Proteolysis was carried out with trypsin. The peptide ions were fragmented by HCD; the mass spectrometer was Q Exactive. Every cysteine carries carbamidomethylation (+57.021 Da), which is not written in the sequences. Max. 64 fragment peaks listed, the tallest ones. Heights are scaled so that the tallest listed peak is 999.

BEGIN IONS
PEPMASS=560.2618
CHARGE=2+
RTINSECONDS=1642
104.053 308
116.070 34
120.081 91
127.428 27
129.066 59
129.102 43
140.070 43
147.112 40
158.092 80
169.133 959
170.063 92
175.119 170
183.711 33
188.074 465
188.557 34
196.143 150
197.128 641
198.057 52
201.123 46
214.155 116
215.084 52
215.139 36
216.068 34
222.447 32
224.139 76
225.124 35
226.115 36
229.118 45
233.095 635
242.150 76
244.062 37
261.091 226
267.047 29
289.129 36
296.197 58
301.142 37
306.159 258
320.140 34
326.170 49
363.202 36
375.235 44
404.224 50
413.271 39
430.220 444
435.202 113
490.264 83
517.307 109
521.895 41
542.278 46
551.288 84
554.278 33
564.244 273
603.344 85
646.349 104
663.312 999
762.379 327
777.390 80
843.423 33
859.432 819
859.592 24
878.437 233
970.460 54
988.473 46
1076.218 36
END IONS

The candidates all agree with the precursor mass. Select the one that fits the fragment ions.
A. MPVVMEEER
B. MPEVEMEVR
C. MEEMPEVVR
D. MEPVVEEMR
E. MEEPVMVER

Answer D: MEPVVEEMR. Matched b and y ions per candidate: 2 for A, 4 for B, 5 for C, 10 for D and 5 for E.

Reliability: confident
Annotated peaks:
Imm-M 104.053
y1-NH3 158.092
int. PV-CO 169.133
y1 175.119
int. PV 197.128
int. VE-CO 201.123
int. VE 229.118
a2 233.095
b2 261.091
y2-NH3 289.129
int. PVV 296.197
y2 306.159
int. EPV 326.170
y7^2 430.220
y3 435.202
int. PVVEE 554.278
y4 564.244
y5 663.312
y6 762.379
y7 859.432
y8-H2O 970.460
y8 988.473